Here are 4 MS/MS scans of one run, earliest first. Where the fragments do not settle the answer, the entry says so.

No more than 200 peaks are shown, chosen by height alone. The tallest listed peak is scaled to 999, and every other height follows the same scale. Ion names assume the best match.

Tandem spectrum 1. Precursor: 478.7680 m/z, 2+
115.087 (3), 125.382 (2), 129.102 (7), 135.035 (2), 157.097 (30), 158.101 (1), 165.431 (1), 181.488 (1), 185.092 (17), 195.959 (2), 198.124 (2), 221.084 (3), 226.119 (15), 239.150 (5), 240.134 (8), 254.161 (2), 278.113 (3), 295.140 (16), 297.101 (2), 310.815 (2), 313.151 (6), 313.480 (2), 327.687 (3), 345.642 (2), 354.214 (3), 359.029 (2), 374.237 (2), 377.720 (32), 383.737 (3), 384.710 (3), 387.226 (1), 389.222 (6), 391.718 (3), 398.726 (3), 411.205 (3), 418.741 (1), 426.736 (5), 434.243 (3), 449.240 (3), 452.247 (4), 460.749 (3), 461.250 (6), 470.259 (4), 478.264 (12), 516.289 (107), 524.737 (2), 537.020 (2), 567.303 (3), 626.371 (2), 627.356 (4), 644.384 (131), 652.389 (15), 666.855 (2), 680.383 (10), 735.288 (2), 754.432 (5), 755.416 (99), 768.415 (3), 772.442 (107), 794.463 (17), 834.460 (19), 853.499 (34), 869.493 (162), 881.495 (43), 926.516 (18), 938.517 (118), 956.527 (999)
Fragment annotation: y6 (516.289), y7 (644.384), y8 (772.442), y9 (869.493), b2 (185.092), b3 (313.151), b6++ (327.687), b8 (768.415), b8++ (384.710), b9 (881.495), y7-NH3 (627.356), y8-NH3 (755.416), y9-NH3++ (426.736), b3-H2O (295.140), a2 (157.097), a9 (853.499), p-NH3++ (470.259), p (956.527), internal PQK (354.214), a2 M+1 (158.101)
First choice: SPQKGRGGLG (0.90); alternatively SPQKQRVN (0.05)
Different peptides fit this precursor.
Protein match: Transcription factor 21 (TCF21, O43680)
Precursor neutral mass: 955.521 Da
Order taken from the database: G5-R6

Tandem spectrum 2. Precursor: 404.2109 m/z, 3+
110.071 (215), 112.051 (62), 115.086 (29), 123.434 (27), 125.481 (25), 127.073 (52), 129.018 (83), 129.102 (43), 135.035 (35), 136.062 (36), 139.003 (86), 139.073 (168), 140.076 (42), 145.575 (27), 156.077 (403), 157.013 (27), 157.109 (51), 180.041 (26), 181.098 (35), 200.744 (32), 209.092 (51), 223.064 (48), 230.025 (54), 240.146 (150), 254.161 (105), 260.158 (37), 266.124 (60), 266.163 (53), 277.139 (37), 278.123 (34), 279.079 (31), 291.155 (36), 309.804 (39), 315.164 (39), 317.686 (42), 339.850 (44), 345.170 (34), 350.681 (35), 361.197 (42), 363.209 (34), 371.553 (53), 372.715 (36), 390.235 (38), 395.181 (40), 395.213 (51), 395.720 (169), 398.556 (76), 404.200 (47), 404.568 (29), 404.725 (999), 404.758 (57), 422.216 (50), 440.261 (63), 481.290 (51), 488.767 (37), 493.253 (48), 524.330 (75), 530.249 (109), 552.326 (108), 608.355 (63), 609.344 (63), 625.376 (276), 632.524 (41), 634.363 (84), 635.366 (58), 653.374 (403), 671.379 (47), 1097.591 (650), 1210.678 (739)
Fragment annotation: -
First choice: unassigned
Precursor neutral mass: 1209.611 Da

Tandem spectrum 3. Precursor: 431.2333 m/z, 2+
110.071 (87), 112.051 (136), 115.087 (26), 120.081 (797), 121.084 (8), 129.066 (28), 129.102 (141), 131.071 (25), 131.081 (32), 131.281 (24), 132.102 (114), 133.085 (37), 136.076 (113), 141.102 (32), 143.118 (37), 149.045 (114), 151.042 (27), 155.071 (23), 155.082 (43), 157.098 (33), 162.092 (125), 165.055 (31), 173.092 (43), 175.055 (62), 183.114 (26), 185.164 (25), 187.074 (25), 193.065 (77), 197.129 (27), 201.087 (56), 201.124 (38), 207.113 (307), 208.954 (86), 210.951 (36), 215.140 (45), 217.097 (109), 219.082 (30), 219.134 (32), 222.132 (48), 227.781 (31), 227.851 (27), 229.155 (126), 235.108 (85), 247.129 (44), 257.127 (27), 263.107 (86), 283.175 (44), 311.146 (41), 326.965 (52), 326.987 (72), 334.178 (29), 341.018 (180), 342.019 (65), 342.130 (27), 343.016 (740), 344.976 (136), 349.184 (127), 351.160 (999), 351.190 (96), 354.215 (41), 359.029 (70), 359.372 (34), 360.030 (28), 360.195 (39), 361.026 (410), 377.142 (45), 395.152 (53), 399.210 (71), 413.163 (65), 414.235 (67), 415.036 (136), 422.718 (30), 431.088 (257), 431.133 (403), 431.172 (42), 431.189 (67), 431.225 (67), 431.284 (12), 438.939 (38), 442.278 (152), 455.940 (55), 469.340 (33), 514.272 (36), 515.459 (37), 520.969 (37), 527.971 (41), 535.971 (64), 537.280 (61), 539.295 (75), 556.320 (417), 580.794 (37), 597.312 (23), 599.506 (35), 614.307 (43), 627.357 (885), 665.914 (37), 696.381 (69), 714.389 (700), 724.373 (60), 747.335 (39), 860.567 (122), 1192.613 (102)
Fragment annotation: y1 (132.102), y2 (229.155), y4 (442.278), y5 (556.320), y6 (627.357), y7 (714.389), b2 (235.108), y5-NH3 (539.295), y7-H2O (696.381), y7-NH3++ (349.184), b2-H2O (217.097), a2 (207.113), p-NH3++ (422.718), internal ANGR (399.210), immonium F (120.081), immonium F M+1 (121.084)
First choice: FSANGRPL (0.98)
Protein match: Metastasis-associated protein MTA2 (MTA2, O94776)
Precursor neutral mass: 860.452 Da
Order taken from the database: G5-R6

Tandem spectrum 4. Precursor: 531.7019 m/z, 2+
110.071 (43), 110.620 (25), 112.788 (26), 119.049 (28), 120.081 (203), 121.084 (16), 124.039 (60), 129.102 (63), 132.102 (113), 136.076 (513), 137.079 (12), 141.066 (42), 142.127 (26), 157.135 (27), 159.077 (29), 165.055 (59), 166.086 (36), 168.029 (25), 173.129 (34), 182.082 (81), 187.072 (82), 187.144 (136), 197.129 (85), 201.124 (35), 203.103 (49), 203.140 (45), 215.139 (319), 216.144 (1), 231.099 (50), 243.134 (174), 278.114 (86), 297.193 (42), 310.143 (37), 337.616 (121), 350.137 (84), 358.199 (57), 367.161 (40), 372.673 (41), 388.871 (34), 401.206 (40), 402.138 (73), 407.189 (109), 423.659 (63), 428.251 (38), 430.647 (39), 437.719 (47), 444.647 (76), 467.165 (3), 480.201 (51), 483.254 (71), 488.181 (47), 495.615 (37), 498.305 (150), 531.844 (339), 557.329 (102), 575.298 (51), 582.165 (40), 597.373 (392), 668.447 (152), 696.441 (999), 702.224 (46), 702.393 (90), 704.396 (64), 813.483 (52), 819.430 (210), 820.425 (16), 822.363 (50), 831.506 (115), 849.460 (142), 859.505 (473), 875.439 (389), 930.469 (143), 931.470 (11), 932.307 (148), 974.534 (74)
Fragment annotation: -
First choice: unassigned
Precursor neutral mass: 1061.389 Da

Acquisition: This one is from Homo sapiens. The spectra come from peptides that were not subjected to protease digestion. Data acquired on Orbitrap Ascend.